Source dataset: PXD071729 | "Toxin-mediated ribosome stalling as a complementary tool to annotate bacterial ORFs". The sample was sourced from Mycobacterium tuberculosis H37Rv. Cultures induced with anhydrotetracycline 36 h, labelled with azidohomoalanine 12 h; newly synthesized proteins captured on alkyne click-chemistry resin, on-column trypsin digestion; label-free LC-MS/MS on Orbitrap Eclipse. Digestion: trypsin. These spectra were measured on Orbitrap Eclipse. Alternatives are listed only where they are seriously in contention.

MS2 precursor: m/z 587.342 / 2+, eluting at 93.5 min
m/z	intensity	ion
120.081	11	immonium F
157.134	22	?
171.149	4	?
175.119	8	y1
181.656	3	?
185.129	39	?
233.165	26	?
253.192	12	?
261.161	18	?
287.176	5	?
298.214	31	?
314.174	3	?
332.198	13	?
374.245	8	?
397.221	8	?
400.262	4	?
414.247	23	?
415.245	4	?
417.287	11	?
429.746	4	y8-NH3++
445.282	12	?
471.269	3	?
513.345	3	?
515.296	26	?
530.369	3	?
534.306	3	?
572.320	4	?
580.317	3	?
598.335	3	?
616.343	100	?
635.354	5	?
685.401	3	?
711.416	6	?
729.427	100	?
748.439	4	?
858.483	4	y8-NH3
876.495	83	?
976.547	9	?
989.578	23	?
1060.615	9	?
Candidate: LNAAQALAFVR
Match confidence: possible
Probable second peptide in the scan: LALFLTTPAAR, 2+, precursor 587.35. Ions: b2 185.129, b3 298.214, y4 414.247, b4 445.282, y5 515.296, y6 616.343, y7 729.427, y8 876.495, y9 989.578, y10 1060.615